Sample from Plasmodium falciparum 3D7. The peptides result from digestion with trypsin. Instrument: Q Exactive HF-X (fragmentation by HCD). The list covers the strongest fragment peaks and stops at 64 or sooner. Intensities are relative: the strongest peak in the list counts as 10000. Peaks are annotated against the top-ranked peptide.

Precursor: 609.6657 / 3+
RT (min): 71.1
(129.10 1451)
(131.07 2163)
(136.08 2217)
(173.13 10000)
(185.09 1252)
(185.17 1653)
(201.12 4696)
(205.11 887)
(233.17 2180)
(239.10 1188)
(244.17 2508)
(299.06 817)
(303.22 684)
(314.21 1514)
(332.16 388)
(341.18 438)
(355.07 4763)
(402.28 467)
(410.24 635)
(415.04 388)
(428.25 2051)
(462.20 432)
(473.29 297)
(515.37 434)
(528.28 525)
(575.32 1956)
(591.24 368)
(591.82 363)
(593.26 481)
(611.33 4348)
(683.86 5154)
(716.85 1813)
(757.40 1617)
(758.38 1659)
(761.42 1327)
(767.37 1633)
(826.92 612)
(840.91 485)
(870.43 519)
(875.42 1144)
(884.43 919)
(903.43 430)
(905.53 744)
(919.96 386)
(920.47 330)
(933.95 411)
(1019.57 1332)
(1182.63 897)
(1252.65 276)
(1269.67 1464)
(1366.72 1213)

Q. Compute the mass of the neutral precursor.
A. 1825.975 Da, the result of (m/z minus 1.00728) times 3.

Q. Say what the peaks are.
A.
303.22 → y2 +RK
402.28 → y3 +V
515.37 → y4 +L
905.53 → y7 +EFN
1019.57 → y8 +N
1182.63 → y9 +Y
591.82 → y9(2+)
1269.67 → y10 +S
1366.72 → y11 +P
683.86 → y11(2+)
757.40 → y12(2+) +F
201.12 → b2 +SI
314.21 → b3 +I
129.10 → y1-H2O
1252.65 → y10-NH3
173.13 → a2
185.09 → int(PS)
332.16 → int(FPS)
462.20 → int(PSYN)
591.24 → int(PSYNE)
136.08 → Imm-Y

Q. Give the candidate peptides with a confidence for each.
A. SIIFPSYNEFNLVRK
Chance of being right: 99%
Not ruled out: nothing close

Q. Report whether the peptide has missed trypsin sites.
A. Cleavage did not occur after R14; the total is 1.